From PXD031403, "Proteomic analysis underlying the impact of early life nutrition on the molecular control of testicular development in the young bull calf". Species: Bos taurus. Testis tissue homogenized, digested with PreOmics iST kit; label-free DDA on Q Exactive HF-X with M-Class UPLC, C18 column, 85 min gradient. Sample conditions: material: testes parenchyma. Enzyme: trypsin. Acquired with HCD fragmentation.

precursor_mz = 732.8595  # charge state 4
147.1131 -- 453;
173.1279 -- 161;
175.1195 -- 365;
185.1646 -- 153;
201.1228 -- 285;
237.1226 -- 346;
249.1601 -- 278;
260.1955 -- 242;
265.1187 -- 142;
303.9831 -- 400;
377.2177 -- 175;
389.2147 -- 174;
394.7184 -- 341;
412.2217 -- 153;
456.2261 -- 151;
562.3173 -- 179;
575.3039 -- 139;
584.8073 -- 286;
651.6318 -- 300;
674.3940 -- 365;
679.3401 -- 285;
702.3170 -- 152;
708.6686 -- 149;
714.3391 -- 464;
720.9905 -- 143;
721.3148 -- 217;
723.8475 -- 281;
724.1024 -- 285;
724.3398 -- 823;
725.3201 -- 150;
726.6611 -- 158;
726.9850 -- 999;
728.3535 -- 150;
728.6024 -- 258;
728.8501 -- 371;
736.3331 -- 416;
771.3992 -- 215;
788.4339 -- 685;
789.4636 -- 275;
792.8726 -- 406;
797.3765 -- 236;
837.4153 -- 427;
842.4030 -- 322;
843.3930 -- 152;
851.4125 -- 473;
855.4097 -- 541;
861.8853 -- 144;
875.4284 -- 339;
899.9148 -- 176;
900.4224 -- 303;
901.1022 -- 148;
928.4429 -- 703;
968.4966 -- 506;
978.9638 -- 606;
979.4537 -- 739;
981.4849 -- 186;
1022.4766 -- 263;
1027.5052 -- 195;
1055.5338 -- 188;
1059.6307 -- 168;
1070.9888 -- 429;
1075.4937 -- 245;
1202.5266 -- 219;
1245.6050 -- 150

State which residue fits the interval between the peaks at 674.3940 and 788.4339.
The two peaks differ by 114.0399; this matches asparagine (N), residue mass 114.0429.

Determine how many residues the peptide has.
27 residues.

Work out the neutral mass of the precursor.
The m/z less the proton mass (1.00728), all multiplied by 4, is 2927.409 Da.

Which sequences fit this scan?
1. KTFPTVNPSTGDVIC[Carbamidomethyl]HVAEGDKADVDR | very strong

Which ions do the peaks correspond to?
ion	m/z
int. TV-CO	173.13
y1	175.12
int. TV	201.12
b3	377.22
y3	389.21
b7++	394.72
int. PTVN	412.22
b6	674.39
y20+++	714.34
precursor-H2O++++	728.35
precursor-NH3++++	728.60
precursor-NH3++++ 13C	728.85
y13++	736.33
b7-NH3	771.40
b7	788.43
y14++	792.87
y15++	842.40
y24+++	851.41
y8	875.43
y16++	899.91
y25+++	900.42
y17++	928.44
y18++	978.96
y19++	1022.48
b19++	1027.51
b10-H2O	1055.53
y20++	1070.99
y10	1075.49
b12	1245.61

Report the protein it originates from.
Aldehyde dehydrogenase, mitochondrial (ALDH2, P20000), residues 55 to 81.